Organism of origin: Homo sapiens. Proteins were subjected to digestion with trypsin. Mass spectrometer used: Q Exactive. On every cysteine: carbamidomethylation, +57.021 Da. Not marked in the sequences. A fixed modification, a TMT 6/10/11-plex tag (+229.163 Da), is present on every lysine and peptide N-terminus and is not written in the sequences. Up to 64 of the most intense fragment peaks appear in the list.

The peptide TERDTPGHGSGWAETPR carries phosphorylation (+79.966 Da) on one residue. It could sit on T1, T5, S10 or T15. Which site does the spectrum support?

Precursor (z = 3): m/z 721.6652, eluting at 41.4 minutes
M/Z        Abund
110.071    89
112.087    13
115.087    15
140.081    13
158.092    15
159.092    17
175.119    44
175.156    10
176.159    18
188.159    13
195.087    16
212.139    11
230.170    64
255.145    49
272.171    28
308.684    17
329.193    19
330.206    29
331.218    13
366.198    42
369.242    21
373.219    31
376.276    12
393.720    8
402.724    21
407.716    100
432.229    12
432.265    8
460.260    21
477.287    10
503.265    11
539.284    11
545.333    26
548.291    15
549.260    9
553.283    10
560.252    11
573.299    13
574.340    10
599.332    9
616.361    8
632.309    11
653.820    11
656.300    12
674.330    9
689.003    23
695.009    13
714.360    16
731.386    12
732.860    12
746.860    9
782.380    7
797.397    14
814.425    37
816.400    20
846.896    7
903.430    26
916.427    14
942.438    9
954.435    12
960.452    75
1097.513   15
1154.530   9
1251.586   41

Modified at T5: TERDT[Phospho]PGHGSGWAETPR. The fragment evidence, b3^2+ at 308.684, b4^2+ at 366.198 and b2 at 460.260, agrees with T5 but not with T1. Take y8 at 903.430, y9 at 960.452 and y12 at 1251.586: this evidence fits T5 and not S10. Supporting ion data: y3 at 373.219, y9 at 960.452 and y12 at 1251.586. Fit: T5, not T15.

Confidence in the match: 99%
Marked peaks: 110.07 is H immonium | 112.09 is R-17 immonium | 158.09 is y1-17 | 159.09 is W immonium | 175.12 is y1 | 195.09 is internal GH | 230.17 is intact tag | 255.15 is y2-17 | 272.17 is y2 | 308.68 is b3^2+ | 331.22 is b1 | 366.20 is b4^2+ | 373.22 is y3 | 407.72 is b5-98^2+ | 432.27 is a2 | 460.26 is b2 | 549.26 is y10^2+ | 553.28 is b8-98^2+ | 573.30 is y5 | 599.33 is b3-17 | 616.36 is b3 | 653.82 is b11-98^2+ | 689.00 is precursor-98^3+ | 714.36 is b4-17 | 731.39 is b4 | 746.86 is b12-98^2+ | 782.38 is b13-98^2+ | 814.43 is b5-98 | 816.40 is y7 | 846.90 is b14-98^2+ | 903.43 is y8 | 942.44 is y9-18 | 960.45 is y9 | 1097.51 is y10 | 1154.53 is y11 | 1251.59 is y12